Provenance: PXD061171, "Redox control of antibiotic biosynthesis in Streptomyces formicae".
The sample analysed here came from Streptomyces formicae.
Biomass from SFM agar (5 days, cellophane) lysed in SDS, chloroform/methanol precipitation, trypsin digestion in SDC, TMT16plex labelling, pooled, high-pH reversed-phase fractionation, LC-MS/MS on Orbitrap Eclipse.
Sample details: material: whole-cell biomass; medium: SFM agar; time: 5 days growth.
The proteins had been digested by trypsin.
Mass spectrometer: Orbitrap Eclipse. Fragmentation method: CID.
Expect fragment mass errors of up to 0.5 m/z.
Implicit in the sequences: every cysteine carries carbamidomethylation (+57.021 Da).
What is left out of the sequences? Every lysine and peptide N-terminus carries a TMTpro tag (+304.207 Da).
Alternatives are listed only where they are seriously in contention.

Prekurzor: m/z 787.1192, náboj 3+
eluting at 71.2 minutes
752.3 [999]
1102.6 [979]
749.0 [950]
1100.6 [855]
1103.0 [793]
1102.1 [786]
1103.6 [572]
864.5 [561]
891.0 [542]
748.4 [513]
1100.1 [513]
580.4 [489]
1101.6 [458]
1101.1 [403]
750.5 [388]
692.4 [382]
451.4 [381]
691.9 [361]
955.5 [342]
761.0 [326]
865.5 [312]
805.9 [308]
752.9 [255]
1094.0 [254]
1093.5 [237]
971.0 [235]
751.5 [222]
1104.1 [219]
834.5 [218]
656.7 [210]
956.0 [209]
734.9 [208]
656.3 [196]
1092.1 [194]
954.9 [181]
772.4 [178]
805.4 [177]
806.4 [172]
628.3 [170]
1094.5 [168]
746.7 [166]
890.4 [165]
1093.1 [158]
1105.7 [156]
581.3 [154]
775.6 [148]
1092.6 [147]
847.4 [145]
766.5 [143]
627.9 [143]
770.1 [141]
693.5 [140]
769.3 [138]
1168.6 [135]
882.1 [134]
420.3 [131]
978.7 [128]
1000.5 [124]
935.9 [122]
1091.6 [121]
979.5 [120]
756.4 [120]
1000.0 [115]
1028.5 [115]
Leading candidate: DKESWGAINGLEK 0.99
Calculated monoisotopic mass: 2358.3365 Da; Precursor error: -0.3 ppm; Explained intensity: 26%; Bonds covered: 8 of 12; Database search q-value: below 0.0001; Source protein: Superoxide dismutase (KY5_2762, A0A291Q7L3); Residues: 52-64; Taxon: Streptomyces formicae; Precursor neutral mass: 2358.336 Da
Peak identities: 451.4 is y1+, 580.4 is y2+, 750.5 is y4+, 864.5 is y5+, 1105.7 is y8+, 971.0 is y12++, 420.3 is b1+, 627.9 is b5++, 656.7 is b6++, 691.9 is b7++, 748.4 is b8++, 805.9 is b9++, 890.4 is b11++, 955.5 is b12++, 581.3 is y2+ isotope, 751.5 is y4+ isotope, 865.5 is y5+ isotope